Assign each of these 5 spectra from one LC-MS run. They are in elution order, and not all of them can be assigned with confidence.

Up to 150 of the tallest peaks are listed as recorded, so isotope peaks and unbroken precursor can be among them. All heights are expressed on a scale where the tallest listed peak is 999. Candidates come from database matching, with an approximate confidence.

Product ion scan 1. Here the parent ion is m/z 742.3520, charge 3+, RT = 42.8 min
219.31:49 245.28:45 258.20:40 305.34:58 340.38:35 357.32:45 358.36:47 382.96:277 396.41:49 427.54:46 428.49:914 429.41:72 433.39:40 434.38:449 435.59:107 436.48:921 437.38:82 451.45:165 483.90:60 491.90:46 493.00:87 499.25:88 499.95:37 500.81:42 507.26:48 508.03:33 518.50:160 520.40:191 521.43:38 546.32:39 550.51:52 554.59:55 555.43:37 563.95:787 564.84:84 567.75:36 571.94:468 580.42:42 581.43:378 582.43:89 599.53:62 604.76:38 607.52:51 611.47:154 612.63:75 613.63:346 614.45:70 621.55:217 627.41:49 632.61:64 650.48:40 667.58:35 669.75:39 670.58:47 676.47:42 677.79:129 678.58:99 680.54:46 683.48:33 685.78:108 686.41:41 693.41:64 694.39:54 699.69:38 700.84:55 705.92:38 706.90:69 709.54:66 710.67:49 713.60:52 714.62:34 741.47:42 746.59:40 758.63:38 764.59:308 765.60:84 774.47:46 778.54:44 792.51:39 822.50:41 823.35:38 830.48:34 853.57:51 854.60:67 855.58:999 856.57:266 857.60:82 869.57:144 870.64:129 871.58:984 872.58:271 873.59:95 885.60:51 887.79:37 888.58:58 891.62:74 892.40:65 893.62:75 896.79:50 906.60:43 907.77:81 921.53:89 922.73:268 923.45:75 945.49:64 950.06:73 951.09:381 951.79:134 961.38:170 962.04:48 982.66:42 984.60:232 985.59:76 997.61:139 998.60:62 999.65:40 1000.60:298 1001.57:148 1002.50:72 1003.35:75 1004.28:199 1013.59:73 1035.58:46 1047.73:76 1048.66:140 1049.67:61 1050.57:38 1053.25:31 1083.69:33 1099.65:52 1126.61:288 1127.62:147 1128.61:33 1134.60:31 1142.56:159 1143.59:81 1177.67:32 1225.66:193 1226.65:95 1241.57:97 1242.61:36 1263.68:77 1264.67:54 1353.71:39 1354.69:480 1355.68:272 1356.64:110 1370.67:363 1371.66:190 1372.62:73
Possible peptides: {"[iTRAQ8plex]-EFC[Carbamidomethyl]QQEVEPM[Dioxidation]C[Carbamidomethyl]K[iTRAQ8plex]": "90%"}
Modifications: an iTRAQ 8-plex tag on the N-terminus, carbamidomethylation on C3, dioxidation on M10, carbamidomethylation on C11 and an iTRAQ 8-plex tag on K12
Calculated mass: 2224.0424 Da
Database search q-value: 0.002
What each peak is:
871.58,y4
436.48,y4++
563.95,b6++
1354.69,b8
434.38,b1
581.43,b2
613.63,b7++
1000.60,y5
1126.61,b6
1355.68,b8 isotope
872.58,y4 isotope
1225.66,b7
451.45,y1
611.47,y2
1001.57,y5 isotope
1127.62,b6 isotope
869.57,b4
997.61,b5
677.79,b8++
1226.65,b7 isotope
582.43,b2 isotope
612.63,y2 isotope
998.60,b5 isotope
1099.65,y6
774.47,y3
433.39,y1-H2O

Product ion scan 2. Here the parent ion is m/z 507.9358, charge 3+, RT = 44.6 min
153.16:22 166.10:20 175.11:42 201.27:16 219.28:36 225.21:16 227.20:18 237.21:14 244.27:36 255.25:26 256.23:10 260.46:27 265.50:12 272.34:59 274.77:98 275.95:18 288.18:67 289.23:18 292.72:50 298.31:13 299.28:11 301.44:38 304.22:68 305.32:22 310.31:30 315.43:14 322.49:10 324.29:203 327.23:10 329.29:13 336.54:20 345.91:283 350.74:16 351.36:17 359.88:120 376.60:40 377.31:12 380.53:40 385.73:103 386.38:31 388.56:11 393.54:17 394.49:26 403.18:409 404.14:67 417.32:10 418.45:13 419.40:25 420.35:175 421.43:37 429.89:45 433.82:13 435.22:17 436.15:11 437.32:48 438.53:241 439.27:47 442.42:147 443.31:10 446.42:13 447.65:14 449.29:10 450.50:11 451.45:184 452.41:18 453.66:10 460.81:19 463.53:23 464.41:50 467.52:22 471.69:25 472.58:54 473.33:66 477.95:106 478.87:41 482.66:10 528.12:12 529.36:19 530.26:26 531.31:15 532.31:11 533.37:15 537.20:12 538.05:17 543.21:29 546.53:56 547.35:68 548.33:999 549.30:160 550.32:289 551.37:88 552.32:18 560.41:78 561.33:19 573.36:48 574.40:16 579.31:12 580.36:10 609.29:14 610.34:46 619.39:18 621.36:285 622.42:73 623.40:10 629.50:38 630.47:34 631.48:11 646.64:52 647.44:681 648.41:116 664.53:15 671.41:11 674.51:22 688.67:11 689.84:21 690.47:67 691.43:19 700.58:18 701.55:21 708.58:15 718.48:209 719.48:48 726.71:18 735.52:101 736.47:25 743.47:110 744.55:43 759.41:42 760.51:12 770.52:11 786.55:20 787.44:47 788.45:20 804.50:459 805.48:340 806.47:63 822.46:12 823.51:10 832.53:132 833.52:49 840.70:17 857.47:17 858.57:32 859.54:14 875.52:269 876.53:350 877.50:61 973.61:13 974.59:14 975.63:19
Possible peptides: {"[iTRAQ8plex]-DQVANS[Dehydrated]AFVER": "90%"}
Modifications: an iTRAQ 8-plex tag on the N-terminus and dehydration on S6
Calculated mass: 1520.7890 Da
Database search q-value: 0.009
What each peak is:
548.33,b2
647.44,b3
804.50,y7
403.18,y3 or y7++
550.32,y4
621.36,y5
345.91,y6++
875.52,y8
438.53,y8++
718.48,b4
324.29,b3++
451.45,b6++
420.35,b1
549.30,b2 isotope
442.42,b6-H2O++
832.53,b5
359.88,b4++
648.41,b3 isotope
477.95,b7-H2O++
274.77,b2++
551.37,y4 isotope
560.41,b8++
622.42,y5 isotope
304.22,y2
690.47,y6
833.52,b5 isotope
719.48,b4 isotope
175.11,y1
421.43,b1 isotope
691.43,y6 isotope

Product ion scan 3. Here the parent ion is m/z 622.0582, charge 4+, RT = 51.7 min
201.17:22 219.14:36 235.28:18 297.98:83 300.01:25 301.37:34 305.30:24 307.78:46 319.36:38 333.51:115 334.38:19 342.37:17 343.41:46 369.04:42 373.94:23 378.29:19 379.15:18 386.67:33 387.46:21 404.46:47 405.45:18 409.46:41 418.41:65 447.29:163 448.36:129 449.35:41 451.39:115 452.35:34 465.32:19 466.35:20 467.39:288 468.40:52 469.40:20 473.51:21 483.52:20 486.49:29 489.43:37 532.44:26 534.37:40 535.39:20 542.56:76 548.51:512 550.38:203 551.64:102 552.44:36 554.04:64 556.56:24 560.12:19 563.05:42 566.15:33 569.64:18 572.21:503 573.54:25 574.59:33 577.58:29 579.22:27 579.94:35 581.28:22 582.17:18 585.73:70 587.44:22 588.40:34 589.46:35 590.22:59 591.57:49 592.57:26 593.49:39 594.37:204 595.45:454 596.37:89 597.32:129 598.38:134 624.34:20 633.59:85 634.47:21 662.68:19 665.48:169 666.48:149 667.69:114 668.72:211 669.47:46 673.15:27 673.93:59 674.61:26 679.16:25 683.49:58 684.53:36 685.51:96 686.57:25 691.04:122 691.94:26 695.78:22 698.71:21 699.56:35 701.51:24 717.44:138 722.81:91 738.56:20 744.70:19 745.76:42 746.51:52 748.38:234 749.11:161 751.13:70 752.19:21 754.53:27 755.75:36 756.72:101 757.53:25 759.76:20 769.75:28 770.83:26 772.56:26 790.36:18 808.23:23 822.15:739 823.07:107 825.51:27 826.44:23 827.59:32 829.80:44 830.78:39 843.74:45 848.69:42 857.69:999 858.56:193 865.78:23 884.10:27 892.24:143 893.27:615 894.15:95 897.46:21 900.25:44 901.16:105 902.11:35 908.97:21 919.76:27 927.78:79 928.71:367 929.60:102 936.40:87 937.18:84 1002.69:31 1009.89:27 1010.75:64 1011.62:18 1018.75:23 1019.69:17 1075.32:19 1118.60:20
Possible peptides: {"[iTRAQ8plex]-LAEQAERYDDM[Oxidation]ASAM[Dioxidation]K[iTRAQ8plex]": "90%"}
Modifications: an iTRAQ 8-plex tag on the N-terminus, oxidation on M11, dioxidation on M15 and an iTRAQ 8-plex tag on K16
Calculated mass: 2484.2086 Da
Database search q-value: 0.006
What each peak is:
857.69,b12++
822.15,b11++
748.38,b10++
597.32,y2-NH3
691.04,b9++
451.39,y1
901.16,b13++
685.51,y3
936.40,b14++
633.59,b8++
418.41,b1
746.51,b4
489.43,b2
452.35,y1 isotope
772.56,y4
686.57,y3 isotope

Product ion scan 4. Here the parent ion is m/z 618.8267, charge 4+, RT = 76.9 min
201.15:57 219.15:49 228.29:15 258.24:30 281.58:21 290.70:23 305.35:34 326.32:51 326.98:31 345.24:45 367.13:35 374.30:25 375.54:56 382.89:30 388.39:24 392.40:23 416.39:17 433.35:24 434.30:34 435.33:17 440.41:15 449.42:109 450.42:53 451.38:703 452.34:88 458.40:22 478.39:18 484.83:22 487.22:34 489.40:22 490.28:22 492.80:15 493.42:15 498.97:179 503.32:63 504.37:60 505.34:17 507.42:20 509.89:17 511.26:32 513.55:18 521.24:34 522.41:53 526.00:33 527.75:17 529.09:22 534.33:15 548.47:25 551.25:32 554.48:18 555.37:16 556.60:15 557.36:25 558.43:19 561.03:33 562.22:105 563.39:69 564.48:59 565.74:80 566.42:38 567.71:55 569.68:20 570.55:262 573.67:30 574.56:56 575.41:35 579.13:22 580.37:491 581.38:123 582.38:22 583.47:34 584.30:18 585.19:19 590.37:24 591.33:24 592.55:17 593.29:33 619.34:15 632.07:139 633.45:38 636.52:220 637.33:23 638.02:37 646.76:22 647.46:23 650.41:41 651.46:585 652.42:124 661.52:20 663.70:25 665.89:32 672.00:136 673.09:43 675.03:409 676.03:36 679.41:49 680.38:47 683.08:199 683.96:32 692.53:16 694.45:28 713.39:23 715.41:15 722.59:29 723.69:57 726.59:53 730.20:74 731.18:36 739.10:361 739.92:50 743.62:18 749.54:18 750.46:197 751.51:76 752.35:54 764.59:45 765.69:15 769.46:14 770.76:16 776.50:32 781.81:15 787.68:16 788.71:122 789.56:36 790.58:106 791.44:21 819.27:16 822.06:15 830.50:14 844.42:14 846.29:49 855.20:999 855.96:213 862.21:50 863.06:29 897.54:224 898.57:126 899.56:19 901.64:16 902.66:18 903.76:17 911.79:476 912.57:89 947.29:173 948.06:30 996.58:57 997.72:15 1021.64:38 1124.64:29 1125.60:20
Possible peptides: none found

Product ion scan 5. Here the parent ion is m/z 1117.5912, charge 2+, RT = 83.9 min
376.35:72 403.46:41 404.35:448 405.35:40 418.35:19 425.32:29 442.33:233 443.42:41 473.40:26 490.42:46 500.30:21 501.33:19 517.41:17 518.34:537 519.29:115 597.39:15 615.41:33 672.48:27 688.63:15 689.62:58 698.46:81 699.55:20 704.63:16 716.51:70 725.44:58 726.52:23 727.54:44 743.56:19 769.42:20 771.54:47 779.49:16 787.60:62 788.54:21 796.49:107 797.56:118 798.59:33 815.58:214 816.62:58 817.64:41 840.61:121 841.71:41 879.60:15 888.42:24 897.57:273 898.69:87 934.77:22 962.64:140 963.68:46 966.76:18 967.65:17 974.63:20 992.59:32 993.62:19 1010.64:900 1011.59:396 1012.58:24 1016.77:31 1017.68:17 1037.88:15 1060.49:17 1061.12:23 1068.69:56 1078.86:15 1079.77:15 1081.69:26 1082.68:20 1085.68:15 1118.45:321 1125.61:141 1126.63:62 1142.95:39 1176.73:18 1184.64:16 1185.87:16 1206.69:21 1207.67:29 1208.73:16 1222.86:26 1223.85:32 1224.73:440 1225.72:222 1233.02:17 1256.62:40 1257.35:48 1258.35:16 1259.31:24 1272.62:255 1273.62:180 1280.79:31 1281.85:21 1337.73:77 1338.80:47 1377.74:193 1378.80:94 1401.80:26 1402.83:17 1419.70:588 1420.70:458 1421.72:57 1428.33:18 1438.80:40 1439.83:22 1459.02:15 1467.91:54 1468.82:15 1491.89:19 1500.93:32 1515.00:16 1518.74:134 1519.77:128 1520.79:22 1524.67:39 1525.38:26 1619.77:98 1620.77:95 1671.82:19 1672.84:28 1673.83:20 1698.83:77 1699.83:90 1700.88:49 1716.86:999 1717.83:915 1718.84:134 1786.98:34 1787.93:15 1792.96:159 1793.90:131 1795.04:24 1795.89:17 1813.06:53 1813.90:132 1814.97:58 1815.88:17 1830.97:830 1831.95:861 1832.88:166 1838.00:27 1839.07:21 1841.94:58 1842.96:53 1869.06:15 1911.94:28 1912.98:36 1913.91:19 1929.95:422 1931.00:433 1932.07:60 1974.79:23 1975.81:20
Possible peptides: {"[iTRAQ8plex]-VNPTVFFDITAD[Dehydrated]GEPLGR": "45%", "[iTRAQ8plex]-VNPTVFFDITADGE[Dehydrated]PLGR": "40%", "something else": "15%"}
What each peak is (best match):
1716.86,y16
1717.83,y16 isotope
1010.64,y10
1831.95,y17 isotope
1830.97,y17
1419.70,y13
518.34,b2
1420.70,y13 isotope
404.35,b1
1224.73,b8
1011.59,y10 isotope
897.57,y9
1272.62,y12
442.33,y4
1225.72,b8 isotope
815.58,b5
1273.62,y12 isotope
1792.96,b14
1125.61,y11
962.64,b6
1518.74,y14
1813.90,y17-NH3
1793.90,b14 isotope
1519.77,y14 isotope
797.56,b5-H2O
519.29,b2 isotope
796.49,y8
1619.77,y15
1620.77,y15 isotope
1699.83,y16-NH3
898.69,y9 isotope
698.46,b4-H2O
1698.83,y16-H2O
1337.73,b9
376.35,a1
716.51,b4
1126.63,y11 isotope
787.60,a5
816.62,b5 isotope
1814.97,y17-NH3 isotope
725.44,y7
1700.88,y16-NH3 isotope
1338.80,b9 isotope
490.42,a2
963.68,b6 isotope
443.42,y4 isotope
405.35,b1 isotope
1438.80,b10
615.41,b3
992.59,y10-H2O
1207.67,b8-NH3
425.32,y4-NH3
1081.69,a7
1401.80,y13-H2O
726.52,y7 isotope
1439.83,b10 isotope
1206.69,b8-H2O
500.30,b2-H2O
1491.89,b11-H2O
1402.83,y13-H2O isotope
1208.73,b8-NH3 isotope

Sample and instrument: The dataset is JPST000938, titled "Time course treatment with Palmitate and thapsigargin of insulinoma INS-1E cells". The biological material was derived from Rattus rattus. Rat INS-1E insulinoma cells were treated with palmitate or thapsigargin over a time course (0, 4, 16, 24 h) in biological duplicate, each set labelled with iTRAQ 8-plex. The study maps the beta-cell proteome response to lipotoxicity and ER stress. The sample: material: INS-1E insulinoma cells; strain: INS-1E. For digestion, trypsin was used. Acquired on LTQ Orbitrap Velos with CID. Fragments were measured at unit resolution, so match them within 0.5 m/z.